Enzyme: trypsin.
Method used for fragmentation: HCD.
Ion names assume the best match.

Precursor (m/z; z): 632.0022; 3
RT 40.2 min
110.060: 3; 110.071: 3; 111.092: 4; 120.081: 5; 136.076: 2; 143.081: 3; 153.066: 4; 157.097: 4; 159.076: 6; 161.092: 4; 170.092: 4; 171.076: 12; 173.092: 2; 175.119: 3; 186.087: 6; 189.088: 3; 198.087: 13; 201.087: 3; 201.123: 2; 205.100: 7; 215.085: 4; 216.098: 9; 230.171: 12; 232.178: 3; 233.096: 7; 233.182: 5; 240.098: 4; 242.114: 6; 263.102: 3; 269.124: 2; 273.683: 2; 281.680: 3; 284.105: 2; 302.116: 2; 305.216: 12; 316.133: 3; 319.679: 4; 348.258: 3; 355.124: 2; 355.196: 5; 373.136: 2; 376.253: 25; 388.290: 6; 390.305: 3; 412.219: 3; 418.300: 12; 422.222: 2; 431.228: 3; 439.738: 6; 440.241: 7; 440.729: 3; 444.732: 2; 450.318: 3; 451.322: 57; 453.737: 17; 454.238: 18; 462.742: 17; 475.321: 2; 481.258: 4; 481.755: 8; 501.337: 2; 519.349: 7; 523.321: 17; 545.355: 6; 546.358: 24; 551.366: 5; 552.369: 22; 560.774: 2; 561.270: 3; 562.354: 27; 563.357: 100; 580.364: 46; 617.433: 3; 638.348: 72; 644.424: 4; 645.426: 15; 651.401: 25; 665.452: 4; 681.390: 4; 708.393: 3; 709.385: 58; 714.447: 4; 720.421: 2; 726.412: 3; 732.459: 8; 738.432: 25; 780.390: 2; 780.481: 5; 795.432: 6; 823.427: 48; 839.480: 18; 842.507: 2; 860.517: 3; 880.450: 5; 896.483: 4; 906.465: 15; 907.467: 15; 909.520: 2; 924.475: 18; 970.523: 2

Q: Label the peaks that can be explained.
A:
immonium F 120.081
internal SA 159.076
internal TS-CO 161.092
internal TS-H2O 171.076
internal AE-CO 173.092
internal AN 186.087
internal TS 189.088
internal NT-H2O 198.087
internal AE 201.087
internal TM-CO 205.100
internal TM-H2O 215.085
internal NT 216.098
internal TM 233.096
internal FD 263.102
y2-H2O++ 281.680
whole tag 305.216
a1+ 348.258
b1+ 376.253
y1+ 451.322
b2+ 523.321
y2-H2O+ 562.354
y2+ 580.364
b3+ 638.348
y3+ 651.401
a4+ 681.390
b4+ 709.385
y4-H2O+ 720.421
y4+ 738.432
a5+ 795.432
b5+ 823.427
y5+ 839.480
a6+ 896.483
b6-H2O+ 906.465
b6-H2O+ isotope 907.467
b6+ 924.475
y6+ 970.523

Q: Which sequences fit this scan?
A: [TMTpro]-AFDANTMTSAEK[TMTpro] (99%)

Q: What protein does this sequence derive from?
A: E3 ubiquitin-protein ligase Midline-1 (MID1, O15344), residues 105 to 116.

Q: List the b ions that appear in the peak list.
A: b1, b2, b3, b4, b5 and b6.

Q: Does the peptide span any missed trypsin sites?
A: Zero missed sites.

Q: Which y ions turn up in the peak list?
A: y1, y2, y3, y4, y5 and y6.